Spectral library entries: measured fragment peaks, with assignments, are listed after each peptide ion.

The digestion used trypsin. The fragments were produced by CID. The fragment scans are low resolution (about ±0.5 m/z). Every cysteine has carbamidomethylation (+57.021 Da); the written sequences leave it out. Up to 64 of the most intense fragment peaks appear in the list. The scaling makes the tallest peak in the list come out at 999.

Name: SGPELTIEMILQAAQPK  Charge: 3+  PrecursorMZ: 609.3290
[244.10 192] (y_2)
[261.09 172]
[355.04 175]
[360.26 133]
[372.13 172] (y_3)
[443.27 152] (y_4)
[467.90 138]
[473.19 100]
[498.29 62]
[511.09 92]
[512.25 114]
[514.37 97] (y_5)
[527.00 72]
[528.06 69]
[529.26 97]
[535.49 96]
[536.33 80]
[542.94 62]
[546.23 289]
[551.62 69]
[560.32 598]
[561.44 75]
[565.19 93] (y_10++)
[568.04 63]
[571.01 78]
[573.08 69]
[575.11 64]
[585.63 68]
[589.02 83]
[591.30 331]
[592.13 184]
[592.97 174]
[597.31 186]
[598.71 147]
[600.03 294]
[600.87 263]
[601.77 70]
[628.52 99]
[642.30 101] (y_6)
[657.39 80]
[659.30 423]
[673.35 266]
[686.66 61]
[687.33 66]
[688.43 146]
[689.29 67]
[692.49 543] (b_13++)
[693.49 81]
[698.42 91] (b_7)
[727.99 999] (b_14++)
[728.92 120]
[746.34 114]
[755.54 75] (y_7)
[756.49 68]
[783.38 68]
[792.04 205] (b_15++)
[841.41 220] (y_15++)
[885.41 62]
[934.53 254]
[935.66 87]
[958.51 396] (b_9)
[1029.56 244]
[1071.44 100] (b_10)
[1072.59 85] (b_10 M+1)
Estimated probability: 0.99